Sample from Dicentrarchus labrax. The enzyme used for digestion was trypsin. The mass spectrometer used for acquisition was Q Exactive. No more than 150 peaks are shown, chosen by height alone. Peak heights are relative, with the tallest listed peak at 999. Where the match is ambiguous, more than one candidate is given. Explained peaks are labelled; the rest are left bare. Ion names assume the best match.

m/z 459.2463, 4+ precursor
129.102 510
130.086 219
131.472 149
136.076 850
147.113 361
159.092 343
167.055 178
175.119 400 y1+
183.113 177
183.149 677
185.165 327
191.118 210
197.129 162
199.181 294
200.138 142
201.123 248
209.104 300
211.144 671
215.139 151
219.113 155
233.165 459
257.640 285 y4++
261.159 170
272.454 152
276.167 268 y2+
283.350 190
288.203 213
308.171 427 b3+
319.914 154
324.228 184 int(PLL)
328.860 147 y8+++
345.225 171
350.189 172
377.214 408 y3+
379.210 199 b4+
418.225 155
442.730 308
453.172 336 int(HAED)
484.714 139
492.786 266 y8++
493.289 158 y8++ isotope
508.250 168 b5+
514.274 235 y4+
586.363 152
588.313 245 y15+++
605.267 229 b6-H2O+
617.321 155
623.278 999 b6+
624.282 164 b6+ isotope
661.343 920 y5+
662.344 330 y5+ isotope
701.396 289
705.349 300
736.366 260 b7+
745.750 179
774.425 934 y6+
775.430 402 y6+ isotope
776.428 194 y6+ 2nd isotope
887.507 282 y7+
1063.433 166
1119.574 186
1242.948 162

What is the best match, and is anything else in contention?
AVHAEDLNPLLFHTTR
P(correct): 0.99

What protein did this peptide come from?
non-specific serine/threonine protein kinase (araf, A0A8C4IA85), residues 590 to 605.

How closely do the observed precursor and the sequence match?
The error is +1.5 ppm relative to the theoretical m/z of 459.2456.

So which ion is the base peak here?
It is b6+ at m/z 623.278: the first 6 residues (AVHAED), charge 1+.

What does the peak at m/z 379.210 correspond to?
The peak at m/z 379.210 comes from b4+, that is, the first 4 residues (AVHA), charge 1+.